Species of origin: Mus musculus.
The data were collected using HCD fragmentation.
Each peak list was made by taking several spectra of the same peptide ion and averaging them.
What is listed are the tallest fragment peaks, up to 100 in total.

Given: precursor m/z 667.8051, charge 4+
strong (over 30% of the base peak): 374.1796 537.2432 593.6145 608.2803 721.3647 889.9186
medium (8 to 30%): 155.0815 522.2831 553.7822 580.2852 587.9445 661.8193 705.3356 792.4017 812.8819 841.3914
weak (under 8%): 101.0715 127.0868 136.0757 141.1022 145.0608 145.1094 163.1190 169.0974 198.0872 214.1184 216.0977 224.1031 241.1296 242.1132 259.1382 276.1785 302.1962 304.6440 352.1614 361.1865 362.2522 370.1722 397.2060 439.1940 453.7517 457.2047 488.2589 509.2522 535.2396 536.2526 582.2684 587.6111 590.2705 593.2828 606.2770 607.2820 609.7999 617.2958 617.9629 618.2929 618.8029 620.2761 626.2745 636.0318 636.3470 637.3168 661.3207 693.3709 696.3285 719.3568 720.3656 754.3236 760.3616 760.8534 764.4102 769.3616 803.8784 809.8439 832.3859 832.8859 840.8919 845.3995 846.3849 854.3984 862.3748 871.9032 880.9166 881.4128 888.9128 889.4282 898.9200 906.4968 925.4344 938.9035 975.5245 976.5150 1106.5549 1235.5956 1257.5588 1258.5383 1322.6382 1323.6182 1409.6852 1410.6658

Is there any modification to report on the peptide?
Yes, it bears an iTRAQ 4-plex tag on the N-terminus, phosphorylation on S16, carbamidomethylation on C20 and an iTRAQ 4-plex tag on K21.

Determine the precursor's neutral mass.
(m/z − 1.00728) × 4 = 2667.191 Da.

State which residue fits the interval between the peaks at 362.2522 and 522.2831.
Difference 160.0309, in line with cysteine (C) with carbamidomethylation (residue mass 160.0306).

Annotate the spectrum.
101.0715 immonium Q | 127.0868 internal PG-CO | 136.0757 immonium Y | 141.1022 internal AP-CO | 145.0608 internal GS | 145.1094 tag ion | 155.0815 internal PG | 169.0974 internal AP | 198.0872 internal SQ-H2O | 216.0977 internal SQ | 224.1031 internal PGS-H2O | 242.1132 internal PGS | 362.2522 y2 | 370.1722 internal PGSQ | 374.1796 b3 | 397.2060 y5++ | 453.7517 y6++ | 457.2047 internal PGSQS | 488.2589 y7-H3PO4++ | 509.2522 a4 | 522.2831 y3 | 537.2432 b4 | 553.7822 y8-H3PO4++ | 580.2852 a5 | 590.2705 b5-H2O | 608.2803 b5 | 626.2745 y15+++ | 637.3168 y4 | 661.8193 y10-H3PO4++ | 693.3709 a6 | 705.3356 y11-H3PO4++ | 721.3647 b6 | 754.3236 y11++ | 764.4102 a7 | 769.3616 y12-H3PO4++ | 792.4017 b7 | 809.8439 y12-NH3++ | 812.8819 y13-H3PO4++ | 841.3914 y14-H3PO4++ | 889.9186 y15-H3PO4++ | 906.4968 y6 | 925.4344 y16-H3PO4++ | 938.9035 y15++ | 975.5245 y7-H3PO4 | 976.5150 y7-H3PO4 isotope | 1106.5549 y8-H3PO4 | 1235.5956 y9-H3PO4 | 1322.6382 y10-H3PO4

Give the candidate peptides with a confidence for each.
{"[+144.1021]-GGDYALAPGSQSSEMS[+79.9663]LRDC[+57.0215]K[+144.1021]A": 0.99}